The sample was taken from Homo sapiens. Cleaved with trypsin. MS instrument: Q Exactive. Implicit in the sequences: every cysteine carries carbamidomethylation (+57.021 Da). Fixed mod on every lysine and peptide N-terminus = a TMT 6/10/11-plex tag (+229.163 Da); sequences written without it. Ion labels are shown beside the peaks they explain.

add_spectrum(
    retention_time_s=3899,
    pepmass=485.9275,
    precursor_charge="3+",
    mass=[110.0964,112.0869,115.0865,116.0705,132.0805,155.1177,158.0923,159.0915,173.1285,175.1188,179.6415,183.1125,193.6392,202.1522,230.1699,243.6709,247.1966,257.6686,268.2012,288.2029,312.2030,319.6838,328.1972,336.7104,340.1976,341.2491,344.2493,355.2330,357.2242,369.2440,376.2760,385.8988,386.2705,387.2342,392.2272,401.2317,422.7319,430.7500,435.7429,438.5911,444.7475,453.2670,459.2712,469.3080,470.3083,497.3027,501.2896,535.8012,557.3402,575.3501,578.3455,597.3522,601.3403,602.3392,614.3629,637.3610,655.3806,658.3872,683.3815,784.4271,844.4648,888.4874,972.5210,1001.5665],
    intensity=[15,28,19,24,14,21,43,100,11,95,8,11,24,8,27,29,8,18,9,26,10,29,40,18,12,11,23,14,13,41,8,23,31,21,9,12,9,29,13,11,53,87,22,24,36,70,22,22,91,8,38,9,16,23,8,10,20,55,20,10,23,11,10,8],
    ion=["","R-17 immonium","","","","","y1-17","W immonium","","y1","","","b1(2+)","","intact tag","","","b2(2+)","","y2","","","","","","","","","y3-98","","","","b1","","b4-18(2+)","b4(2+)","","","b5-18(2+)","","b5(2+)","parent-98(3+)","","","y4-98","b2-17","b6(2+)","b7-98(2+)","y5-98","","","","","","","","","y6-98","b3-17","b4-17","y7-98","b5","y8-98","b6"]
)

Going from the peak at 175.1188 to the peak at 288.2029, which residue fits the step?
Gap of 113.0841 observed, consistent with residue mass 113.0841 for leucine or isoleucine (L/I).

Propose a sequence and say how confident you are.
RQWTSLS[+79.9663]LR
Reliability: high, 99%

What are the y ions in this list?
y1 and y2.

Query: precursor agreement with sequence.
Expected m/z 485.9272; deviation +0.6 ppm.